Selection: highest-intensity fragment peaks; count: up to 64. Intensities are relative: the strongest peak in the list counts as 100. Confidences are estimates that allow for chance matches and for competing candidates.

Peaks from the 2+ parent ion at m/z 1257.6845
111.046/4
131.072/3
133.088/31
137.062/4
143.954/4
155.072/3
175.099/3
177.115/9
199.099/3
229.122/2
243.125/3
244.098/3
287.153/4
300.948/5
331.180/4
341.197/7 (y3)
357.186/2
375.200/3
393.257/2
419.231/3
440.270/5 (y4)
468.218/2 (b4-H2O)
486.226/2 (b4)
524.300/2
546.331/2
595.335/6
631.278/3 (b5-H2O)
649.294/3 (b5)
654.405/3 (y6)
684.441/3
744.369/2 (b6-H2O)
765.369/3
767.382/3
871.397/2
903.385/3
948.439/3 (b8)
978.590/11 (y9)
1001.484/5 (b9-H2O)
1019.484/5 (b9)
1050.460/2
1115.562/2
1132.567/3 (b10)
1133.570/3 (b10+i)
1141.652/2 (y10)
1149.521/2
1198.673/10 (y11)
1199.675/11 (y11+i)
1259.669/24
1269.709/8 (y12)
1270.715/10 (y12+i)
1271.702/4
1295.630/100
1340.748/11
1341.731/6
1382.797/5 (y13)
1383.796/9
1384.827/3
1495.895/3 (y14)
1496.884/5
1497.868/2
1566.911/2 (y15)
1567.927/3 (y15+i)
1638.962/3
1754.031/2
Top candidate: ELDQYLDAALLAGYPQVTIVHGK (very strong, 99%)
Modifications: none
Share of listed intensity explained: 28%
Bond coverage: 12 of 22
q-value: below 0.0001
Observed mass: 2513.354 Da
Order taken from the database: E1-Q4, L6-A8, P15-V17, T18-I19, H21-K23

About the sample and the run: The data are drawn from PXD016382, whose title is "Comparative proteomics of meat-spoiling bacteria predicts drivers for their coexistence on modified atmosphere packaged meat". Conditions of this sample: material: bacterial cells; medium: meat simulation medium; time: exponential growth phase. Enzyme used for proteolysis: trypsin. Instrument = Q Exactive HF-X; fragmentation = HCD.